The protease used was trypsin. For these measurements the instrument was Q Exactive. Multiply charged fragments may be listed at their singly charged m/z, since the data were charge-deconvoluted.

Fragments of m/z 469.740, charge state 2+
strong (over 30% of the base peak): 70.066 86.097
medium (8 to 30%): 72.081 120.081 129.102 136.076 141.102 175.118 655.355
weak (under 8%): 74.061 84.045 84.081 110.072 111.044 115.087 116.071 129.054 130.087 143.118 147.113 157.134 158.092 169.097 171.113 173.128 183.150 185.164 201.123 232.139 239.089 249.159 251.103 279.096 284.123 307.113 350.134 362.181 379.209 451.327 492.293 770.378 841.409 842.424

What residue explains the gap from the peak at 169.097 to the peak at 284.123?
The gap equals 115.026 and corresponds to aspartate (D), which has a residue mass of 115.027.

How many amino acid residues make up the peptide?
It contains 8 residues.

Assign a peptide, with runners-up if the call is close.
#1 PADYIFGR	0.99

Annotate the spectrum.
y1 at 175.12 | y2 at 232.14 | y3 at 379.21 | y4 at 492.29 | y5 at 655.36 | y6 at 770.38 | y7 at 841.41 | b2 at 169.10 | b3 at 284.12 | y1-NH3 at 158.09 | y3-NH3 at 362.18 | a2 at 141.10 | int. DY-CO at 251.10 | int. DY at 279.10 | int. ADY at 350.13 | immonium P at 70.07 | immonium L/I at 86.10 | immonium F at 120.08 | immonium Y at 136.08

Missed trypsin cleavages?
There are none.

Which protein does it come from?
Outer membrane protein beta-barrel domain-containing protein (CDV28_11333, A0A521G1W0), residues 239 to 246.

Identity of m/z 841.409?
m/z 841.409 is y7: the last 7 residues (ADYIFGR), charge 1+.

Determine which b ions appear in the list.
b2 and b3.